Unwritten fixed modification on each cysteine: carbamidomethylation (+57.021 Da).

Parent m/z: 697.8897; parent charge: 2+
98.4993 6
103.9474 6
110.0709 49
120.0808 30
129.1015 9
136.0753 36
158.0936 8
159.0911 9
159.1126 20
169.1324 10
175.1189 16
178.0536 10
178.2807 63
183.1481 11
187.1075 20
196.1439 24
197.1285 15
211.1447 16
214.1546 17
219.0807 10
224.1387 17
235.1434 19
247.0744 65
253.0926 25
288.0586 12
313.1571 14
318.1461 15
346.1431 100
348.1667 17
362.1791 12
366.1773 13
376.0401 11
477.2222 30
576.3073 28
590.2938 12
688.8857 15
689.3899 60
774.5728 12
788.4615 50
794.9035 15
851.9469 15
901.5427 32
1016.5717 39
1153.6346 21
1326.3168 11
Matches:
1. QIHDLVLVGGSTR (50%)
2. QIHDIVLVGGSTR (50%)
I/L variants: identical fragment masses.
Labelled peaks for the leading candidate: 689.39 y7+ | 788.46 y8+ | 110.07 H immonium | 1016.57 y10+ | 901.54 y9+ | 576.31 y6+ | 1153.63 y11+ | 224.14 b2-H2O+ | 214.15 a2+ | 175.12 y1+ | 688.89 p-H2O++ | 366.18 internal-IHD | 590.29 b5-NH3+ | 362.18 b3-NH3+ | 158.09 y1-NH3+

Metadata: The biological material was derived from Homo sapiens. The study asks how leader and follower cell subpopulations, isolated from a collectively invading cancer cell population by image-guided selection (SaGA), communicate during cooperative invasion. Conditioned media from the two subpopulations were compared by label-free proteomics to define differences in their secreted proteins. The proteins had been digested by trypsin. Note that the data were acquired on Thermo Orbitrap Fusion Lumos Tribrid with HCD fragmentation.